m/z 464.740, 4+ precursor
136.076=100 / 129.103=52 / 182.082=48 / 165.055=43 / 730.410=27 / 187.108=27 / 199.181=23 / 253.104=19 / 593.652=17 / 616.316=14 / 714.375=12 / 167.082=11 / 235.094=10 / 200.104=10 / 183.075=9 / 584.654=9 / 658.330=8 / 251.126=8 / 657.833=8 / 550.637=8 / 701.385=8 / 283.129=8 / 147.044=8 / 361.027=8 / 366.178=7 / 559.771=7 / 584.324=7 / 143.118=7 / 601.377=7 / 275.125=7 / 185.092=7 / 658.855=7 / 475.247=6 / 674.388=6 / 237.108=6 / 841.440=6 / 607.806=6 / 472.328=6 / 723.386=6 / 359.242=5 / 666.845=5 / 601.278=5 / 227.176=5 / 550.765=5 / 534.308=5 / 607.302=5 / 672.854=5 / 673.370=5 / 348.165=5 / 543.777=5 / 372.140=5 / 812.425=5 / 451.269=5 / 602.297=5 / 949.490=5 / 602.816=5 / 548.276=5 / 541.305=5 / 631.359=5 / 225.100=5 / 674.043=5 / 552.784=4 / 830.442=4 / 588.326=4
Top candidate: ILDHHQETRTITQTY (90%)
Modified residues: none
Formula: C80H126N24O27
Monoisotopic mass: 1854.9224 Da
Share of listed intensity explained: 35%
Cleavages seen: 6 of 14
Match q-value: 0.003
Protein match: Transporter (NITMOv2_1616, A0A0K2GAS0)
Location: 82-96
Species: Nitrospira moscoviensis
Order taken from the database: D3-H5, Q6-I11
Fragment matches:
y1	182.082
y2	283.129
b2	227.176
b5	616.316
b11++	672.854
b12++	723.386
y5-H2O	607.302
y9-NH3++	548.276
b10-NH3++	607.806
b12-H2O++	714.375
a2	199.181
a5	588.326
int(LDH)	366.178
imm. Y	136.076

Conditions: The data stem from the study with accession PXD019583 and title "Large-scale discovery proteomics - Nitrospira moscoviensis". The sample analysed here came from Nitrospira moscoviensis. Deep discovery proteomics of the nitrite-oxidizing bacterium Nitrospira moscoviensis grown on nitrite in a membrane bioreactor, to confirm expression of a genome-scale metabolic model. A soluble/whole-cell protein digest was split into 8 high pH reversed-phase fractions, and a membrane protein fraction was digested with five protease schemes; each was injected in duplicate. The sample: strain: M-1; genome: NZ_CP011801.1; material: cells; medium: NOB mineral salts medium with nitrite; setting: membrane bioreactor, steady state; extract: membrane protein fraction (DDM solubilised). The proteins were cleaved with chymotrypsin. For these measurements the instrument was Q Exactive.